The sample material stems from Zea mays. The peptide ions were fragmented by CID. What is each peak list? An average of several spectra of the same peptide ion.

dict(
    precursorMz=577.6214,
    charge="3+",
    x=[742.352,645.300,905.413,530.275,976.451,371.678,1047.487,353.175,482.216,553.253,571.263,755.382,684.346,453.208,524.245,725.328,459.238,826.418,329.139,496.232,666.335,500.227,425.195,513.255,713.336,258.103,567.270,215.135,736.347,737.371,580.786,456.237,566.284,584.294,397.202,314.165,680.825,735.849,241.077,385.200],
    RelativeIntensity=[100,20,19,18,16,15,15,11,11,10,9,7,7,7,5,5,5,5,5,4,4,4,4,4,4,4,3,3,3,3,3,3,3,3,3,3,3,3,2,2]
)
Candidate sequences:
* ELQEAIAAYPDAFHR | very strong
PTMs: none | Explained intensity: 91% | Residues whose order the peaks leave open: E1-Q3, F13-R15
What each peak is: 215.135 a2, 258.103 QE internal, 314.165 EAI internal, 329.139 QEA internal, 353.175 b3-H2O, 371.678 y6(2+), 385.200 EAIA internal, 453.208 y7(2+), 459.238 y3, 482.216 b4-H2O, 500.227 b4, 524.245 y9(2+), 530.275 y4, 553.253 b5-H2O, 571.263 b5, 580.786 y10(2+), 645.300 y5, 666.335 b6-H2O, 680.825 y12(2+), 684.346 b6, 725.328 y6-NH3, 735.849 y13-H2O(2+), 736.347 y13-NH3(2+), 737.371 b7-H2O, 742.352 y6, 755.382 b7, 826.418 b8, 905.413 y7, 976.451 y8, 1047.487 y9